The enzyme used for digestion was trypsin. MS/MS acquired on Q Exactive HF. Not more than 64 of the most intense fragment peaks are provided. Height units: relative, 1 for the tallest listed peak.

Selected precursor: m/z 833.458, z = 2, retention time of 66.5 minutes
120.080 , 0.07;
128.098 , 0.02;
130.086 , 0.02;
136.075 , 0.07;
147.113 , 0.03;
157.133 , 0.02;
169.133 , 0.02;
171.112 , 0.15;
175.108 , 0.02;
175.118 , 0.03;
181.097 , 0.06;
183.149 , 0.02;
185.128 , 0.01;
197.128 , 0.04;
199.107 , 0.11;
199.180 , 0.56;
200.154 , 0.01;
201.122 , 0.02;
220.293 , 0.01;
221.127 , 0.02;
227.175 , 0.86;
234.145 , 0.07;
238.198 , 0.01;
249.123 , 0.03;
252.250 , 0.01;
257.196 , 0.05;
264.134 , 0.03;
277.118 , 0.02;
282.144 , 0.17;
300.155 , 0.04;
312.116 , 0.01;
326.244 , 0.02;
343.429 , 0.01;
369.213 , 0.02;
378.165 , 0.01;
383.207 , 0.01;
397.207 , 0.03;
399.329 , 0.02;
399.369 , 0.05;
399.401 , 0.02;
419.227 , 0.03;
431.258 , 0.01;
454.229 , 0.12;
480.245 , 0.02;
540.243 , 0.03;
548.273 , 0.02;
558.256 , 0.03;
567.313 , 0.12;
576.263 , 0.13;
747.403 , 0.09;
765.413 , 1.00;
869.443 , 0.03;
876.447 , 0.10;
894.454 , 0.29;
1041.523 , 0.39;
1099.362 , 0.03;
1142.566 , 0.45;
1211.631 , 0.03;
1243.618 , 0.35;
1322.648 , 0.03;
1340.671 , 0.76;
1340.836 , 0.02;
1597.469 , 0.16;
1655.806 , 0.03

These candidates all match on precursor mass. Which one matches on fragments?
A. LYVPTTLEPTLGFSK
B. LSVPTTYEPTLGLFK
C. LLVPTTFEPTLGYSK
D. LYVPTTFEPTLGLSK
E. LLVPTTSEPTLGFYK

Result: C, LLVPTTFEPTLGYSK. Looking at matched b and y ions, we get 2 for A, 2 for B, 14 for C, 2 for D and 7 for E.

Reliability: very strong
Annotation: y1 +K (147.113), y2 +S (234.145), y3 +Y (397.207), y4 +G (454.229), y5 +L (567.313), y7 +PT (765.413), y7^2 (383.207), y8 +E (894.454), y9 +F (1041.523), y10 +T (1142.566), y11 +T (1243.618), y12 +P (1340.671), b2 +LL (227.175), b3 +V (326.244), y1-17 (130.086), y7-18 (747.403), y8-18 (876.447), a2 (199.180), int. VP-28 (169.133), int. LG (171.112), int. PT-18 (181.097), int. VP (197.128), int. PT (199.107), int. TF-28 (221.127), int. TF (249.123), int. FE (277.118), int. PTT-18 (282.144), int. PTT (300.155), int. PTLG (369.213), int. TFE (378.165), int. PTTFE (576.263), imm(F) (120.080), imm(Y) (136.075)